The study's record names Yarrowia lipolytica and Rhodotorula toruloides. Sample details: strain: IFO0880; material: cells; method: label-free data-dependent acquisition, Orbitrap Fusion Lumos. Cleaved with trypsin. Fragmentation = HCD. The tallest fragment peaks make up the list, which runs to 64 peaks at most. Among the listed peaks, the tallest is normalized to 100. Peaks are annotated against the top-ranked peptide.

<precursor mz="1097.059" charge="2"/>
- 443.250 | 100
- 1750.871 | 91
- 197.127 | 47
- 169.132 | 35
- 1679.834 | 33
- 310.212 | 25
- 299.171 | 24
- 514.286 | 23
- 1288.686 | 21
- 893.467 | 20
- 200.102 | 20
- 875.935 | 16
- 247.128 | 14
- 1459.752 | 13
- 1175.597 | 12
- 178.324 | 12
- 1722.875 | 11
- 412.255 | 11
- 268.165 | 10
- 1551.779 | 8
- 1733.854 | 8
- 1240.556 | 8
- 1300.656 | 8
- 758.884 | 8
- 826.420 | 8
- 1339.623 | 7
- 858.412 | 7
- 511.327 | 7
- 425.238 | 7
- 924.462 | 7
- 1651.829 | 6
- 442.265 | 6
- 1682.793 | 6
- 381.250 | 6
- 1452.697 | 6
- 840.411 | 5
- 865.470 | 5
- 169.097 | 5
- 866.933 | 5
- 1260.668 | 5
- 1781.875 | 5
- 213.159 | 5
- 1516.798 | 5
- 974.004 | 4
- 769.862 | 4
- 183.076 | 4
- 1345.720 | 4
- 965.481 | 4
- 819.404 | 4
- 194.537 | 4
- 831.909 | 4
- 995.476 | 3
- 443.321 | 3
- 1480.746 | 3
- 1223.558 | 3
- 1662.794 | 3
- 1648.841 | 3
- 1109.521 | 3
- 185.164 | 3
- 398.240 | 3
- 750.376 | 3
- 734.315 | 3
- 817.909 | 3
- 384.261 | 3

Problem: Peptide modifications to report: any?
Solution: No, there is none to report.

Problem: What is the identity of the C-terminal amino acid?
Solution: D, that is, aspartate.

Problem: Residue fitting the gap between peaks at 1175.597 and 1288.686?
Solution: The gap amounts to 113.089; the matching residue is leucine or isoleucine (L/I) at residue mass 113.084.

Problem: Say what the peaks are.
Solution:
- 247.128: y(2)
- 443.250: y(4)
- 514.286: y(5)
- 1300.656: y(13)
- 1551.779: y(15)
- 1682.793: y(16)
- 1781.875: y(17)
- 200.102: b(2)
- 299.171: b(3)
- 412.255: b(4)
- 511.327: b(5)
- 893.467: b(8)
- 1175.597: b(11)
- 1288.686: b(12)
- 1345.720: b(13)
- 1459.752: b(14)
- 758.884: b(15)++
- 1679.834: b(16)
- 840.411: b(16)++
- 1750.871: b(17)
- 875.935: b(17)++
- 924.462: b(18)++
- 974.004: b(19)++
- 425.238: y(4)-H2O
- 183.076: b(2)-NH3
- 750.376: b(15)-NH3++
- 1662.794: b(16)-NH3
- 831.909: b(16)-NH3++
- 1733.854: b(17)-NH3
- 866.933: b(17)-H2O++
- 965.481: b(19)-NH3++
- 384.261: a(4)
- 865.470: a(8)
- 1651.829: a(16)
- 1722.875: a(17)
- 169.097: int(AP)
- 169.132: int(PV-CO)
- 185.164: int(VI-CO)
- 197.127: int(PV)
- 213.159: int(VI)
- 268.165: int(APV)
- 310.212: int(PVL)
- 381.250: int(APVL)

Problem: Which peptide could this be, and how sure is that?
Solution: AQVIVMNHPGQIGNGYAPVLD
Confidence in the match: 99%

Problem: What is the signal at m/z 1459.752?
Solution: m/z 1459.752, ion b(14), the first 14 residues (AQVIVMNHPGQIGN), charge 1+.

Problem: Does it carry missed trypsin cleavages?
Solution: No missed sites.

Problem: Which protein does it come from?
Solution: Elongation factor 1-alpha (Rt10032_c19g6138, A0A511KP50, Rhodotorula toruloides), residues 340 to 360; it is shared, with other genes numbering 5.

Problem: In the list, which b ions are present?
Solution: b2, b3, b4, b5, b8, b11, b12, b13, b14, b15, b16, b17, b18 and b19.